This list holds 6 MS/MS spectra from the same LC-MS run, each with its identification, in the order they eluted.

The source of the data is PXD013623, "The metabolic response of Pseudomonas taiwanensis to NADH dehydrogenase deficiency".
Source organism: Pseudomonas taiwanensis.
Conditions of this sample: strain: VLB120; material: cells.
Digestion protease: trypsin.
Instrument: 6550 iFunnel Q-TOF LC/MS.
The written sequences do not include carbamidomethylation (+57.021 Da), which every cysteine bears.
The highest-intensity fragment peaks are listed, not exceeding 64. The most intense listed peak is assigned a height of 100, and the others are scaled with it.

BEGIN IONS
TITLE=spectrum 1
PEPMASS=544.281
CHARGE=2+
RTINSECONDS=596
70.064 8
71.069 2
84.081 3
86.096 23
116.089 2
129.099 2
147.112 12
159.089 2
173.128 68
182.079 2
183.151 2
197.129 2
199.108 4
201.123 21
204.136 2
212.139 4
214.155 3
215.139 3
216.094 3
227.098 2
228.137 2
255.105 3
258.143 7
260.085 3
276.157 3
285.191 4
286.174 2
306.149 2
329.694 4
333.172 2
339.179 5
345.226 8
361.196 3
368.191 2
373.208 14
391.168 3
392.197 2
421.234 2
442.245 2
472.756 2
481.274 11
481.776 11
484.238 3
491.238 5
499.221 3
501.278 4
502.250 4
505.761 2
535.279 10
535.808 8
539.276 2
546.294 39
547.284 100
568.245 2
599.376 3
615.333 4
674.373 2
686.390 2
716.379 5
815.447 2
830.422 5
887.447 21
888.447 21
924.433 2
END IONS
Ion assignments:
m/z 147.112: y1 +K
m/z 276.157: y2 +E
m/z 373.208: y3 +P
m/z 502.250: y4 +E
m/z 615.333: y5 +I
m/z 716.379: y6 +T
m/z 830.422: y7 +N
m/z 887.447: y8 +G
m/z 201.123: b2 +SL
m/z 258.143: b3 +G
m/z 484.238: y4-H2O
m/z 924.433: b9-NH3
m/z 173.128: a2
m/z 535.279: prec-H2O++
m/z 197.129: internal TI-H2O
m/z 215.139: internal TI
m/z 70.064: imm P
m/z 84.081: imm K-NH3
m/z 86.096: imm L/I
m/z 888.447: y8 13C
Candidate: SLGNTIEPEK
Confidence in the match: confident
Mods: none; Formula: C46H78N12O18; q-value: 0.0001

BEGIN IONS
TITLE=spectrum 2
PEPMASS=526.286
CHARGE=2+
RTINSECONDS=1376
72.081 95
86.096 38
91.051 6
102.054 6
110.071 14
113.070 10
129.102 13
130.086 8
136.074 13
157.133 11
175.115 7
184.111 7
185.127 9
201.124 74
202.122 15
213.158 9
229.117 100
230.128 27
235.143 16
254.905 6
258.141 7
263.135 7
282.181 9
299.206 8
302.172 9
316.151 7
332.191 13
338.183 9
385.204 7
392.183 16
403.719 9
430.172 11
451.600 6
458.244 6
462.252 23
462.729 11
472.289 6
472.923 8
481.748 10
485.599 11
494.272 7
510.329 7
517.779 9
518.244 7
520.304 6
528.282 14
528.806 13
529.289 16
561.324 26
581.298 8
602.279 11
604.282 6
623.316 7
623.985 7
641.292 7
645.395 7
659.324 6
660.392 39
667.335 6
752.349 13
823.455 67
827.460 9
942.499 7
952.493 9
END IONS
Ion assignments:
m/z 462.252: y4
m/z 561.324: y5 +V
m/z 660.392: y6 +V
m/z 823.455: y7 +Y
m/z 952.493: y8 +E
m/z 229.117: b2 +VE
m/z 392.183: b3 +Y
m/z 129.102: y1-H2O
m/z 130.086: y1-NH3
m/z 403.719: y7-NH3++
m/z 201.124: a2
m/z 517.779: prec-NH3++
m/z 316.151: internal SLD
m/z 72.081: imm V
m/z 86.096: imm L/I
m/z 102.054: imm E
m/z 136.074: imm Y
Candidate: VEYVVSLDK
Confidence in the match: confident
Mods: none; Formula: C48H78N10O16; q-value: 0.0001

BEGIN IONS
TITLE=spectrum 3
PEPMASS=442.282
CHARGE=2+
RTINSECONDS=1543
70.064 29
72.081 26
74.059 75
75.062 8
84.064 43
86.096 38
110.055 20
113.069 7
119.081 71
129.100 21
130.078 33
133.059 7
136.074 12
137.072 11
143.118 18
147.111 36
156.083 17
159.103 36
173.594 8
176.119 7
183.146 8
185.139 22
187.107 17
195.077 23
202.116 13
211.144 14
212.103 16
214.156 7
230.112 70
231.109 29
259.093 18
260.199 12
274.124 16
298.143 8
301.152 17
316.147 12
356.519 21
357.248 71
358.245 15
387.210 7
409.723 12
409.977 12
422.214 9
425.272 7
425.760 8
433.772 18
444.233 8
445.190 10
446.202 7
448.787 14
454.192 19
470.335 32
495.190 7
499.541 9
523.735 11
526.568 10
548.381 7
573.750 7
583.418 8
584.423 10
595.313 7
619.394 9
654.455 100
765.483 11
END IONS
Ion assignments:
m/z 147.111: y1 +K
m/z 260.199: y2 +L
m/z 357.248: y3 +P
m/z 470.335: y4 +L
m/z 583.418: y5 +I
m/z 654.455: y6 +A
m/z 230.112: b2 +TQ
m/z 301.152: b3 +A
m/z 765.483: y7-NH3
m/z 212.103: b2-H2O
m/z 74.059: a1
m/z 202.116: a2
m/z 433.772: prec-NH3++
m/z 211.144: internal LP
m/z 70.064: imm P
m/z 86.096: imm L/I
m/z 75.062: a1 13C
Candidate: TQAILPLK
Confidence in the match: confident
Mods: none; Formula: C41H74N10O11; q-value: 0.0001

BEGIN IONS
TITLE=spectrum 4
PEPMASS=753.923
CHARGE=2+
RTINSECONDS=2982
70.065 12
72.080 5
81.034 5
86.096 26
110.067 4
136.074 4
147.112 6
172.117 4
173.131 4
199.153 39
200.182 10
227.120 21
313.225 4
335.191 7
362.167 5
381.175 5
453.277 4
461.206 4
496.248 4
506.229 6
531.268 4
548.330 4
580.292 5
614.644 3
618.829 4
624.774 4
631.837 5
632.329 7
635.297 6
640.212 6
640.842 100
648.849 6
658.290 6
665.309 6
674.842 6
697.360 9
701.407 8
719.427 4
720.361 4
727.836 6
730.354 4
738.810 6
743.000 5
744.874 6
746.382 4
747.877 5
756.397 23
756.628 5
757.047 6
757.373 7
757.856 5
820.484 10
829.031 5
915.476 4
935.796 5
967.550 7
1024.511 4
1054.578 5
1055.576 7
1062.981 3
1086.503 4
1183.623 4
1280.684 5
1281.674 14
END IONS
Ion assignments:
m/z 147.112: y1 +K
m/z 335.191: y3 +TS
m/z 719.427: y7
m/z 820.484: y8 +T
m/z 967.550: y9 +F
m/z 1054.578: y10 +S
m/z 1183.623: y11 +E
m/z 1280.684: y12 +P
m/z 640.842: y12++
m/z 453.277: b4
m/z 701.407: y7-H2O
m/z 631.837: y12-H2O++
m/z 632.329: y12-NH3++
m/z 461.206: internal PESF
m/z 70.065: imm P
m/z 86.096: imm L/I
Candidate: LLPESFTGTLITSK
Confidence in the match: confident
Mods: none; Formula: C69H115N15O22; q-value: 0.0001

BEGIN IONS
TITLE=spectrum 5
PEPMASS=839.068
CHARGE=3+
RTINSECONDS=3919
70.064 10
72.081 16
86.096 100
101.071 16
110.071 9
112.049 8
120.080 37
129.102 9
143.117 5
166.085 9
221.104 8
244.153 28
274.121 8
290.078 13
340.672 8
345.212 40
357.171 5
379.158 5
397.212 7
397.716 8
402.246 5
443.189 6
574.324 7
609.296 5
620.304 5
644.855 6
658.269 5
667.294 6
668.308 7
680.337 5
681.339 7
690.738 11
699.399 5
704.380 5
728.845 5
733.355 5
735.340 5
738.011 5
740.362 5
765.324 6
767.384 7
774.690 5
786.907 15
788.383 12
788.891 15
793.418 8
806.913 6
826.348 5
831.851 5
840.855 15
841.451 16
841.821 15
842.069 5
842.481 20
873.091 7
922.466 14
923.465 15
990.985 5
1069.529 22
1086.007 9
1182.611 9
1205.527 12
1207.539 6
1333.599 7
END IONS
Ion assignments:
m/z 345.212: y3 +TPK
m/z 733.355: y6 +CEV
m/z 1205.527: y10
m/z 1333.599: y11 +Q
m/z 667.294: y11++
m/z 609.296: b5
m/z 680.337: b6 +A
m/z 340.672: b6++
m/z 793.418: b7 +L
m/z 397.212: b7++
m/z 922.466: b8 +E
m/z 1069.529: b9 +F
m/z 1182.611: b10 +I
m/z 1086.007: b18++
m/z 129.102: y1-H2O
m/z 788.383: y13-H2O++
m/z 221.104: b2-H2O
m/z 274.121: internal LC
m/z 290.078: internal CE
m/z 70.064: imm P
m/z 72.081: imm V
m/z 86.096: imm L/I
m/z 101.071: imm Q
m/z 110.071: imm H
m/z 120.080: imm F
m/z 788.891: y13-H2O++ 13C
m/z 923.465: b8 13C
Candidate: HTLEQALEFIQDDELCEVTPK
Confidence in the match: fairly confident
Mods: only the fixed ones; Formula: C109H171N27O39S; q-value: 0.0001

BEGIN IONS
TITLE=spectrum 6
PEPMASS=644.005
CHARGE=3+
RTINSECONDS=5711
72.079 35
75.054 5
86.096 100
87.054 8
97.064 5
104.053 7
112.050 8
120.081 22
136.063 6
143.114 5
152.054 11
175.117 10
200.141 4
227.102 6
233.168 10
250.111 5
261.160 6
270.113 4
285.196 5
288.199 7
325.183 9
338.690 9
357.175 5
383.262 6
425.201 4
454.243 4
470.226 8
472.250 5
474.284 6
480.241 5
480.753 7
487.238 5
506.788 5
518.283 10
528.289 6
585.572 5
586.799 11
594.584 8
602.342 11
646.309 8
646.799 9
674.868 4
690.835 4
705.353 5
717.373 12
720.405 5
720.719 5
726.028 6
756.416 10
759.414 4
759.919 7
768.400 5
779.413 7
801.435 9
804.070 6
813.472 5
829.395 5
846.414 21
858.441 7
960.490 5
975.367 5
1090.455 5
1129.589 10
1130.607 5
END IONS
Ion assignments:
m/z 175.117: y1 +R
m/z 288.199: y2 +L
m/z 474.284: y3 +W
m/z 602.342: y5 +GA
m/z 717.373: y6 +D
m/z 846.414: y7 +E
m/z 1129.589: y10 +GLL
m/z 756.416: y13++ +PWV
m/z 261.160: b2 +FL
m/z 801.435: b7
m/z 858.441: b8 +G
m/z 528.289: y4-NH3
m/z 829.395: y7-NH3
m/z 233.168: a2
m/z 454.243: internal APWV
m/z 72.079: imm V
m/z 86.096: imm L/I
m/z 120.081: imm F
Candidate: FLSAPWVGLLEDGAWLR
Confidence in the match: confident
Mods: none; Formula: C93H136N22O23; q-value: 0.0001